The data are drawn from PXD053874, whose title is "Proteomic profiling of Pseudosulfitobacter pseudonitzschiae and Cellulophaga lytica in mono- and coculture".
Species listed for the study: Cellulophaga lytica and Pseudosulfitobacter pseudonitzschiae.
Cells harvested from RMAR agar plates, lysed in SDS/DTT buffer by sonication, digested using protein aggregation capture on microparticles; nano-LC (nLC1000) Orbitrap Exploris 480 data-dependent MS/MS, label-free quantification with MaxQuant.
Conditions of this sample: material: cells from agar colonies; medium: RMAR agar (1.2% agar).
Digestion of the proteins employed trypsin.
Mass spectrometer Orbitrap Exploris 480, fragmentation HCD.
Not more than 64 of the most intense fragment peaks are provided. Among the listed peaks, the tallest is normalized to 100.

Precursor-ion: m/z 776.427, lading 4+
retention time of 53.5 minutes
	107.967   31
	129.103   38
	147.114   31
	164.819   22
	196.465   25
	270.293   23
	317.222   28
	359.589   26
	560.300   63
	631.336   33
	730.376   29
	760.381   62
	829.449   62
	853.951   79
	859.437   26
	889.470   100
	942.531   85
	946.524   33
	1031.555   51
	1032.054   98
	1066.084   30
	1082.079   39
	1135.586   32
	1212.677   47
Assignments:
147.114 y1 +K
317.222 y3 +AV
560.300 y6 +GAD
631.336 y7 +A
760.381 y8 +E
859.437 y9 +V
1135.586 y11 +YL
853.951 y17 2+
889.470 y18 2+ +A
1031.555 y21 2+ +GNI
730.376 b6
829.449 b7 +V
942.531 b8 +I
1212.677 b11 +VGN
1066.084 b20 2+
129.103 y1-H2O
1032.054 y21 2+ iso1
Proposed sequence: KFPELDVIVGNIATAEAAKYLVEAGADAVK
Match probability: 0.99
Chemical formula: C141H228N34O44 | Backbone bonds with an ion: 15 of 29 | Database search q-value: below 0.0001 | Protein: Inosine-5'-monophosphate dehydrogenase (guaB, F0RFY9) | Species: Cellulophaga lytica | Stretches of unproven order: K1-D6, G10-N11, T14-K19, G25-D27, A28-V29